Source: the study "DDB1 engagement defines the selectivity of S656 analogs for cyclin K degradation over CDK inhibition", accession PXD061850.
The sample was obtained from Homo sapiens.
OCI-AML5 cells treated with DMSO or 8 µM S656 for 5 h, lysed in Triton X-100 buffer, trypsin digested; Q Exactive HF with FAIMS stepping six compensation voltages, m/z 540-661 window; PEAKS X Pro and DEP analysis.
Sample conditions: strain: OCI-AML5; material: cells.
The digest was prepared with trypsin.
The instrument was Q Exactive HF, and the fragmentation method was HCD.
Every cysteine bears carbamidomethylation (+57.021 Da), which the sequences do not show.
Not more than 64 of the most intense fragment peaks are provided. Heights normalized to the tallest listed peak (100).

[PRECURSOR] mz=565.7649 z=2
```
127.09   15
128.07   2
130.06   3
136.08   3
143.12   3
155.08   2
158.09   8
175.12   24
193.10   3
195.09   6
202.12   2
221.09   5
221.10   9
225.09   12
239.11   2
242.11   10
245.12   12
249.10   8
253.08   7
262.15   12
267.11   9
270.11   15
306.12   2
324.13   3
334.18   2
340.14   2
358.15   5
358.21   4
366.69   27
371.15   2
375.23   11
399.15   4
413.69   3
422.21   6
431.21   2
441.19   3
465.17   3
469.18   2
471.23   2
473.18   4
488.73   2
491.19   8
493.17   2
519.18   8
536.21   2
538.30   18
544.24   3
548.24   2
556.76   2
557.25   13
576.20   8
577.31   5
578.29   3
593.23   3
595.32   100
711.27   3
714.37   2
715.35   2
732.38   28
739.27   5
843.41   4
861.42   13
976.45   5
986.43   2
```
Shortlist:
#1 [Delta:H(2)C(2)]-QDEHGYISR (90%)
Calculated monoisotopic mass: 1129.5152 Da | Mass error: +0.0 ppm | Matched intensity: 86% | Cleavages seen: 8 of 8 | Protein: Heat shock protein beta-1 (HSPB1, P04792) | Protein's organism: Homo sapiens | Precursor neutral mass: 1129.515 Da | Residues the ladder does not order: none
Fragment annotation:
- a1, 127.09
- immonium Y, 136.08
- b1, 155.08
- y1-NH3, 158.09
- y1, 175.12
- GY-CO internal, 193.10
- HG internal, 195.09
- GY internal, 221.09
- EH-CO internal, 239.11
- a2, 242.11
- y2-NH3, 245.12
- EH-H2O internal, 249.10
- b2-NH3, 253.08
- y2, 262.15
- EH internal, 267.11
- b2, 270.11
- EHG-H2O internal, 306.12
- EHG internal, 324.13
- GYI internal, 334.18
- HGY internal, 358.15
- y3-NH3, 358.21
- y6²⁺, 366.69
- a3, 371.15
- y3, 375.23
- b3, 399.15
- y7-H2O²⁺, 422.21
- y7²⁺, 431.21
- HGYI internal, 471.23
- y8²⁺, 488.73
- b4-NH3, 519.18
- b4, 536.21
- y4, 538.30
- prec-H2O²⁺, 556.76
- prec-NH3²⁺, 557.25
- b5-NH3, 576.20
- y5-H2O, 577.31
- y5-NH3, 578.29
- b5, 593.23
- y5, 595.32
- y6-H2O, 714.37
- y6-NH3, 715.35
- y6, 732.38
- b6-NH3, 739.27
- y7-H2O, 843.41
- y7, 861.42
- y8, 976.45